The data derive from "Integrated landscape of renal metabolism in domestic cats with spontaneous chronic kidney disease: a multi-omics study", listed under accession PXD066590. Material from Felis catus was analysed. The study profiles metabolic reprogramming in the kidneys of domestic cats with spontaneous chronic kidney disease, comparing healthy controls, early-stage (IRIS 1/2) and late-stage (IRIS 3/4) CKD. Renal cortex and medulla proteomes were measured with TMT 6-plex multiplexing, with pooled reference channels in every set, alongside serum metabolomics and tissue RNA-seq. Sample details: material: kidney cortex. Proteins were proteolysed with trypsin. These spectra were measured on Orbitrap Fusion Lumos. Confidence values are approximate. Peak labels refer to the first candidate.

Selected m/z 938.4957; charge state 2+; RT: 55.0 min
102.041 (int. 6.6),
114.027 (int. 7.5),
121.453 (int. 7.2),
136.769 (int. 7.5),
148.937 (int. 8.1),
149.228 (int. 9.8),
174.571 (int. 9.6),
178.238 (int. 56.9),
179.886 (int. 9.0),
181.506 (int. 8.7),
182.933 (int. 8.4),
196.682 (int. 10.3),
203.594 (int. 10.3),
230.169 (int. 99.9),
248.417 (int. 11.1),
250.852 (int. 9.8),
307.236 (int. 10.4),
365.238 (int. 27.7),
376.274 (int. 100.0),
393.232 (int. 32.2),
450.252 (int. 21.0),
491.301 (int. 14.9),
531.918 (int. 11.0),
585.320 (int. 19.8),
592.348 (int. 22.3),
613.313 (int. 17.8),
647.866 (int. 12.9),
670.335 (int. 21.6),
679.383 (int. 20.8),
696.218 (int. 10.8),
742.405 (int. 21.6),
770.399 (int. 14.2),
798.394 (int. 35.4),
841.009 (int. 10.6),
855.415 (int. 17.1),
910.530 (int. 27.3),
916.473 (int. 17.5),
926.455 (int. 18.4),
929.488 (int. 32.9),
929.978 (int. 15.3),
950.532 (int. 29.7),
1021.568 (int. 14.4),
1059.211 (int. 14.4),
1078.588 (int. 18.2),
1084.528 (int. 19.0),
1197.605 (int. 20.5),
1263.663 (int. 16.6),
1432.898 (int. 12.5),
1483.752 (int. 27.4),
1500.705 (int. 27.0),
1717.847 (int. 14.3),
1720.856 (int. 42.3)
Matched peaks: 376.274 y1 | 491.301 y2 | 592.348 y3 | 679.383 y4 | 950.532 y7 | 1021.568 y8 | 1078.588 y9 | 1263.663 y11 | 1483.752 y13 | 393.232 b1 | 450.252 b2 | 613.313 b3 | 670.335 b4 | 798.394 b5 | 855.415 b6 | 926.455 b7 | 1084.528 b9 | 1197.605 b10 | 1500.705 b13 | 365.238 a1 | 585.320 a3 | 770.399 a5 | 929.488 prec-H2O^2 | 929.978 prec-NH3^2 | 230.169 cleaved tag
Top hit: [+229.1629]-YGYGQGAGTLSTDK[+229.1629]
Reliability: 99%
Precursor error: -0.6 ppm
Intensity explained: 65%
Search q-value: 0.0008
Protein match: Cysteine and glycine-rich protein 1 (CSRP1, A0ABI7W8H2)
Location: 125-138
Precursor neutral mass: 1874.977 Da
Cleavage: one end was not made by the enzyme
Order taken from the database: G8-T9